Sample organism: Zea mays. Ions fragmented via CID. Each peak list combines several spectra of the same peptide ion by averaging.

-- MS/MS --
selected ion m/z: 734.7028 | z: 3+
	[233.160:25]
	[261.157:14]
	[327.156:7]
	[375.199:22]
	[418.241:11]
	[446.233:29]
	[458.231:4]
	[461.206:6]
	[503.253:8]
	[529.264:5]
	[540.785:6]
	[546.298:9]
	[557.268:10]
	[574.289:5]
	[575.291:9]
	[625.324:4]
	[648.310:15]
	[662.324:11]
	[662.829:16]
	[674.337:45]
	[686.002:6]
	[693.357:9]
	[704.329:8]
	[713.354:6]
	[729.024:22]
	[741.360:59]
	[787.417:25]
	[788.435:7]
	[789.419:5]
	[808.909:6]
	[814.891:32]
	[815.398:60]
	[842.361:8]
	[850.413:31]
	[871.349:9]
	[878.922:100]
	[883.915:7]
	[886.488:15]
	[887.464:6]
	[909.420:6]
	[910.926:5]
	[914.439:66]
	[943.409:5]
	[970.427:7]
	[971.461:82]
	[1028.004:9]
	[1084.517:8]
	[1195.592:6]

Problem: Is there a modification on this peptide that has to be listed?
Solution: Nope.

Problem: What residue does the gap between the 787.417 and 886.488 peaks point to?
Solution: The match is valine (V): gap 99.071, residue mass 99.068.

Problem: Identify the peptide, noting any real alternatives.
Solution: FLNAGAFGTGADGHVLPAETTR
Estimated probability: 0.99

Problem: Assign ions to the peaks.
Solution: y6 674.34, y7 787.42, y8 886.49, y10²⁺ 540.79, y11 1195.59, y13²⁺ 662.32, y15²⁺ 741.36, y16²⁺ 814.89, y17²⁺ 850.41, y18²⁺ 878.92, y19²⁺ 914.44, y20²⁺ 971.46, y21²⁺ 1028.00, b2 261.16, b3 375.20, b4 446.23, b5 503.25, b6 574.29, b6-NH3 557.27, b7-NH3 704.33, a2 233.16, a4 418.24, a6 546.30, p-NH3³⁺ 729.02, y13²⁺ iso1 662.83, y16²⁺ iso1 815.40

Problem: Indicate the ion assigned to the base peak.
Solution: The signal at m/z 878.922 corresponds to y18²⁺, namely the last 18 residues (GAFGTGADGHVLPAETTR), charge 2+.

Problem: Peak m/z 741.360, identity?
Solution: At m/z 741.360 the ion is y15²⁺, which denotes the last 15 residues (GTGADGHVLPAETTR), charge 2+.

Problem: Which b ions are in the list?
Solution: b2, b3, b4, b5 and b6.

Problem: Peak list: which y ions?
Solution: y6, y7, y8, y10, y11, y13, y15, y16, y17, y18, y19, y20 and y21.